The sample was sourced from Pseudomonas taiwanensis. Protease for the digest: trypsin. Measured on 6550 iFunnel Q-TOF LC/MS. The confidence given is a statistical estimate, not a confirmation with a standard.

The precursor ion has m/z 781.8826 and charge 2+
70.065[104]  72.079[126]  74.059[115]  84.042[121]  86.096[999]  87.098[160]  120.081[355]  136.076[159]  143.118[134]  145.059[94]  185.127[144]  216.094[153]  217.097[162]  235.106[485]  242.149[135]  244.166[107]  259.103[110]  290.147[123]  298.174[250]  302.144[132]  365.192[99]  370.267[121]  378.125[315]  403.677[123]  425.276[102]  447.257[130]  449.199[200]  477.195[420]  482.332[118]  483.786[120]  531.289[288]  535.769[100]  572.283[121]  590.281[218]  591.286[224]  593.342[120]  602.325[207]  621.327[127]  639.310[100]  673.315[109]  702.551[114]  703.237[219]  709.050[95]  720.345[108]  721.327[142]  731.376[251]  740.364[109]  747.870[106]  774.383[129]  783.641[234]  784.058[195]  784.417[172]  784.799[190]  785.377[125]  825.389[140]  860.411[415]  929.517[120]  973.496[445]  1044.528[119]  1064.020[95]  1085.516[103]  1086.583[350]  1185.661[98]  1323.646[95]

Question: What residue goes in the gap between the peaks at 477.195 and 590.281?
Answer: The peaks are 113.086 apart, matching leucine or isoleucine (L/I) with residue mass 113.084.

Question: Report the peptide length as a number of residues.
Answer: Number of residues: 14.

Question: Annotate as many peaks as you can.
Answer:
- 86.10: immonium L/I
- 235.11: a(2)
- 973.50: y(9)
- 477.20: b(4)
- 860.41: y(8)
- 120.08: immonium F
- 1086.58: y(10)
- 378.13: b(3)
- 531.29: y(5)
- 731.38: y(7)
- 590.28: b(5)
- 602.33: y(6)
- 87.10: immonium L/I iso1
- 185.13: LA internal
- 242.15: AGL internal
- 72.08: immonium V
- 290.15: y(2)
- 1185.66: y(11)

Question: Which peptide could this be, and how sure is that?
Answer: N(+0.98)FDVLIEEAGLADR
Probability: 98%

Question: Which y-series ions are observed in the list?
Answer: y2, y5, y6, y7, y8, y9, y10 and y11.

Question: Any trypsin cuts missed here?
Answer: No, none.

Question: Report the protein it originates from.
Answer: Alkyl hydroperoxide reductase C (ahpC, A0ABR6V0Y5), residues 107 to 120.